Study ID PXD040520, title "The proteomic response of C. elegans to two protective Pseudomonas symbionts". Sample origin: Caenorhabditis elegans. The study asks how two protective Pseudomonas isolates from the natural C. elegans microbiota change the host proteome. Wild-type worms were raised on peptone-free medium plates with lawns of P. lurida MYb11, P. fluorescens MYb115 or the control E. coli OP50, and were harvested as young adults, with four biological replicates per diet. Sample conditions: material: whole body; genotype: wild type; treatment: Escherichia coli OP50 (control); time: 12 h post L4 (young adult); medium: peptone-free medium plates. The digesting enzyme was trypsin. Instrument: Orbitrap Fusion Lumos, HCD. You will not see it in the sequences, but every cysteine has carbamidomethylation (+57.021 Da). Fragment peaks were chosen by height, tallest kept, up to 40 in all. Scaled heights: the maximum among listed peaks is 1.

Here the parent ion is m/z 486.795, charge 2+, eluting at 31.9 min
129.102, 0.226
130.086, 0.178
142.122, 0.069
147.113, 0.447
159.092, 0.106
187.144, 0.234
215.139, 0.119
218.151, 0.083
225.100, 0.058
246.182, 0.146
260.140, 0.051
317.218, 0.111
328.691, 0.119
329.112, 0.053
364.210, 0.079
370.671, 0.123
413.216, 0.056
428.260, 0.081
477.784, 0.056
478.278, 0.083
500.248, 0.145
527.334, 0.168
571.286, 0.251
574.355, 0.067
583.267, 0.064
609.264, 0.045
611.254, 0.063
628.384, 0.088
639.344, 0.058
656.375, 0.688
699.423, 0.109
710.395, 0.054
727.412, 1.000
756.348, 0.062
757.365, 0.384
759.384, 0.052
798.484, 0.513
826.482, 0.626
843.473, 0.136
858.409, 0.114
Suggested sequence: RITGVEAVK
Probability correct: 0.99
Not ruled out: none
Chemical formula: C42H77N13O13
Bonds covered: 5 of 8
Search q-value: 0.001
Protein match: T-complex protein 1 subunit epsilon (cct-5, P47209)
Residues: 28-36
Protein's organism: Caenorhabditis elegans
Order not shown by the fragments: R1-G4
Peak assignments: 129.102 is y1-H2O+ | 130.086 is y1-NH3+ | 147.113 is y1+ | 187.144 is IT-CO internal | 215.139 is IT internal | 246.182 is y2+ | 317.218 is y3+ | 328.691 is b6++ | 364.210 is b7++ | 428.260 is b4+ | 478.278 is parent-NH3++ | 527.334 is b5+ | 628.384 is a6+ | 639.344 is b6-NH3+ | 656.375 is b6+ | 727.412 is b7+ | 798.484 is a8+ | 826.482 is b8+